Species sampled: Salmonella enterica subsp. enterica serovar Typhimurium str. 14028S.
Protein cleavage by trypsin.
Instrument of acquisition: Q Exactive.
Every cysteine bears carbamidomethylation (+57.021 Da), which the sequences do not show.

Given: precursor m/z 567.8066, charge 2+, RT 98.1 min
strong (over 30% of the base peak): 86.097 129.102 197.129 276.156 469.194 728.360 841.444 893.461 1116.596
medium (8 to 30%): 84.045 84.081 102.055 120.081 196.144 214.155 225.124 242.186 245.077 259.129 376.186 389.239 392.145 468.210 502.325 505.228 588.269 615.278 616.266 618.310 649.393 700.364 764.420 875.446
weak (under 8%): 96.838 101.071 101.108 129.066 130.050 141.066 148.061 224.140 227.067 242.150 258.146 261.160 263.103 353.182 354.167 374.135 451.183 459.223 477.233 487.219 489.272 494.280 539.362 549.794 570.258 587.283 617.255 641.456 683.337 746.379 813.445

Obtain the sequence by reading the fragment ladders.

The uncharged mass of the precursor at m/z 567.8066 (2+) is 1133.599 Da.

From a start of water plus a proton (19.018), the y ions read from the C-terminal end:
y1 148.061: +129.043 = E
y2 276.156: +128.095 = K
y3 389.239: +113.083 = L/I
y4 502.325: +113.086 = L/I
y5 649.393: +147.068 = F
y6 764.420: +115.027 = D
y7 893.461: +129.041 = E
MH+ exceeds the last y ion by 241.14, corresponding to possibly L/I + Q (order not shown)

b series read N-terminus first; origin at a proton (1.007):
b2 242.150: +241.143 = possibly L/I + Q (order not shown)
b(n) 746.379: +504.229 = a gap, left open
Spacing between the final b ion and MH+ minus water: 370.22 = a gap, left open

Sequence with mass gaps: [gap 241.143]EDFLLKE. I and L are not distinguished.

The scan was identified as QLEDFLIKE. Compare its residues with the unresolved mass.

241.143 = QL (calculated 241.143)
The peptide's calculated mass is 1133.597 Da.

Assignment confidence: high
Assigned peaks: 276.156 is y2; 728.360 is b6-18; 469.194 is b4-17; 841.444 is b7-18; 86.097 is Imm-L/I; 893.461 is y7; 389.239 is y3; 615.278 is b5-18; 214.155 is a2; 616.266 is b5-17; 764.420 is y6; 102.055 is Imm-E; 84.081 is Imm-K-17; 242.186 is internal IK; 649.393 is y5; 505.228 is internal LEDF; 225.124 is b2-17; 468.210 is b4-18; 376.186 is internal DFL; 259.129 is y2-17; 392.145 is internal EDF; 502.325 is y4; 84.045 is Imm-E-18; 245.077 is internal ED; 875.446 is y7-18; 120.081 is Imm-F; 242.150 is b2; 224.140 is b2-18; 148.061 is y1; 354.167 is b3-17; 263.103 is internal DF; 746.379 is b6; 101.071 is a1; 261.160 is internal FL; 130.050 is y1-18; 489.272 is internal DFLI; 353.182 is b3-18; 374.135 is internal EDF-18; 258.146 is y2-18; 494.280 is b8^2; 227.067 is internal ED-18; 101.108 is Imm-K